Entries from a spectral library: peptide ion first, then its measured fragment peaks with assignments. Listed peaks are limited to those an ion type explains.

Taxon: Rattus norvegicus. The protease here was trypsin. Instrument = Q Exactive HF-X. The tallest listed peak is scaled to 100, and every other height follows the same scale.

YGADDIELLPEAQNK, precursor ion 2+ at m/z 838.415
221.090 29 b2
261.160 10 y2
292.130 8 b3
389.210 8 y3
407.160 15 b4
460.250 22 y4
504.170 9 b5-H2O
522.180 16 b5
669.320 13 y6-NH3
686.350 100 y6
799.430 23 y7
912.510 16 y8
1041.560 18 y9
Certainty: 99%

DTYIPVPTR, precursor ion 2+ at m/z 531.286
217.080 8 b2
259.140 1 y2-NH3
285.170 3 y5++
352.150 2 a3
356.190 13 y3-NH3
362.130 32 b3-H2O
373.220 13 y3
380.140 8 b3
472.290 2 y4
551.330 1 y5-H2O
552.320 2 y5-NH3
569.340 100 y5
682.420 9 y6
845.490 5 y7
Certainty: 99%